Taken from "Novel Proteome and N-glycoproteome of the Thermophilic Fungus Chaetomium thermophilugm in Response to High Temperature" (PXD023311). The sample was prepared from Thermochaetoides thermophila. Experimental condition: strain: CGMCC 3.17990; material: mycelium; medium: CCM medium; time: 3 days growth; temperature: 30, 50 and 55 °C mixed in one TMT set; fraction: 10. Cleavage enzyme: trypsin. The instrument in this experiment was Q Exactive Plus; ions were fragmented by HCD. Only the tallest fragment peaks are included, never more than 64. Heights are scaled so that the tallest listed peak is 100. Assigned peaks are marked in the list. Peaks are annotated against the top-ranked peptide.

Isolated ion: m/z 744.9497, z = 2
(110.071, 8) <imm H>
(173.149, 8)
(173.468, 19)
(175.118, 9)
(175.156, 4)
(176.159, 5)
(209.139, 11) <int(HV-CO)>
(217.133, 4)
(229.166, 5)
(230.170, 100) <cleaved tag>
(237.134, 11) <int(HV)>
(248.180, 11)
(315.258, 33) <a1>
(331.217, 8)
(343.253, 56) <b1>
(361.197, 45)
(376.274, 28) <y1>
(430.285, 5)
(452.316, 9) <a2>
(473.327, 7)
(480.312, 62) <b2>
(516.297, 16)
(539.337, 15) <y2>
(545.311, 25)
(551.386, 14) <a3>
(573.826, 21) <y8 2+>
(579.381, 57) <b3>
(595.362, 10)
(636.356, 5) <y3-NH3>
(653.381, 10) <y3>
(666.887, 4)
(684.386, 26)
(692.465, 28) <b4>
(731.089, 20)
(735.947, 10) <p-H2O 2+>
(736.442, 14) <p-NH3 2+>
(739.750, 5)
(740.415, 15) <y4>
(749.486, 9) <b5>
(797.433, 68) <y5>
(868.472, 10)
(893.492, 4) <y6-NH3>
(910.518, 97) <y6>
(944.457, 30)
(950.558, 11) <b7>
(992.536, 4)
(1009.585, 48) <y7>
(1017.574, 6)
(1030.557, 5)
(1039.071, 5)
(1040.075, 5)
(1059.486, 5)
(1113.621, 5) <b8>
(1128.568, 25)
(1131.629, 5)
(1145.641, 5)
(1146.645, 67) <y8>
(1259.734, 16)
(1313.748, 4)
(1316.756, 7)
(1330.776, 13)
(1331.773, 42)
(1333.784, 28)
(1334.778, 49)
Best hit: (+229.16)-IHVLGSNYK(+229.16) 99%
Modified residues: a TMT 6/10/11-plex tag on the N-terminus and a TMT 6/10/11-plex tag on K9 | Chemical formula: C63[13C]8H115N15[15N]2O17 | Theoretical neutral mass: 1487.8866 Da | Intensity explained: 62% | Protein match: CRAL-TRIO domain-containing protein (CTHT_0016350, G0S286) | Position in protein: 246-254 | Organism: Chaetomium thermophilum | Neutral mass: 1487.885 Da | Residues the ladder does not order: none